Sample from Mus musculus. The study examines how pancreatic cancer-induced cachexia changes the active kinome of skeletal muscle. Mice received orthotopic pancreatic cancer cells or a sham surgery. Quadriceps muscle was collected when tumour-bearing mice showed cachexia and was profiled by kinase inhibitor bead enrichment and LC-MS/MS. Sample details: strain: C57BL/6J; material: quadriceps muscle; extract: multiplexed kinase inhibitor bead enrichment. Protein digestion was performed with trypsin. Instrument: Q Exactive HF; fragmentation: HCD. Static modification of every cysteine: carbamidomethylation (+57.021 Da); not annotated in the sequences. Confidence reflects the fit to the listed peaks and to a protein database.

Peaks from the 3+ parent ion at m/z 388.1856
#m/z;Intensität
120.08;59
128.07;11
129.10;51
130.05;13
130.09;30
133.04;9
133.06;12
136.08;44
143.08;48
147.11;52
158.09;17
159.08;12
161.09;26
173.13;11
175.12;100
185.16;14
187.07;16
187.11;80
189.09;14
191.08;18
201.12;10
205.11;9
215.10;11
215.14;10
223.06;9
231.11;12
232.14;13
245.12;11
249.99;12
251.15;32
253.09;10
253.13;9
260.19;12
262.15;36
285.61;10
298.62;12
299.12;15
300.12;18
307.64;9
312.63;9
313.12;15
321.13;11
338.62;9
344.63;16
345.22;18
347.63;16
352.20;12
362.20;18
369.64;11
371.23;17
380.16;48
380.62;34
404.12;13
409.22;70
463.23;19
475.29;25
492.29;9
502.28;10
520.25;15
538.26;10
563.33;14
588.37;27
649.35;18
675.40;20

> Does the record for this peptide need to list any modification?
No, none.

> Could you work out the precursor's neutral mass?
1161.535 Da, from (m/z − 1.00728) × 3.

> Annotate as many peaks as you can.
* 175.12 = y1 +R
* 262.15 = y2 +S
* 409.22 = y3 +F
* 205.11 = y3 2+
* 538.26 = y4 +E
* 251.15 = b2 +LH
* 352.20 = b3 +T
* 158.09 = y1-NH3
* 245.12 = y2-NH3
* 520.25 = y4-H2O
* 120.08 = immonium F

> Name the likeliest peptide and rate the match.
* LHTESGEFSR | 0.99

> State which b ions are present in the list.
b2 and b3.